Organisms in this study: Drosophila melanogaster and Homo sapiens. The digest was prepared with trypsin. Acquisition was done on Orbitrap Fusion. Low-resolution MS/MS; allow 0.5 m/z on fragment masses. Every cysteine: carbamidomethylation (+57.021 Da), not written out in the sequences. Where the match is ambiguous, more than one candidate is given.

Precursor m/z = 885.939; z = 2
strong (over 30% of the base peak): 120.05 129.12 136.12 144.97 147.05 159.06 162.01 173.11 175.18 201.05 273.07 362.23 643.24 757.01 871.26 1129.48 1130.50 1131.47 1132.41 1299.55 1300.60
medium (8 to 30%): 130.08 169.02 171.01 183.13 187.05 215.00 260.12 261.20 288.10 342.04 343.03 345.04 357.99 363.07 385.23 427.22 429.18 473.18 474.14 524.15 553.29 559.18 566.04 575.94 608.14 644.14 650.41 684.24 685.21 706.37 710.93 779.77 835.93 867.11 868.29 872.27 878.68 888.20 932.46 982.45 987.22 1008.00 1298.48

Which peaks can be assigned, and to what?
y(1) +K 147.05, y(4) +TYL 524.15, y(5) +C 684.24, y(9) 1130.50, y(9) 2+ 566.04, y(11) +PA 1298.48, b(2) +SI 201.05, b(3) +S 288.10, b(4) +G 345.04, b(5) +Q 473.18, y(1)-H2O 129.12, b(2)-H2O 183.13, b(6)-NH3 553.29, a(2) 173.11, y(2) or a(3) 260.12, Y immonium 136.12

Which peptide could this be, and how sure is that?
SISGQPAPYSVCTYLK, probability 0.99

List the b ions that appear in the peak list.
b2, b3, b4 and b5.

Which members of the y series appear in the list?
y1, y4, y5, y9 and y11.

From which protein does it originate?
Uncharacterized protein, isoform B (Ankrd11, Q8IQI3, Drosophila melanogaster), residues 543 to 558; it is shared, with other genes numbering 1.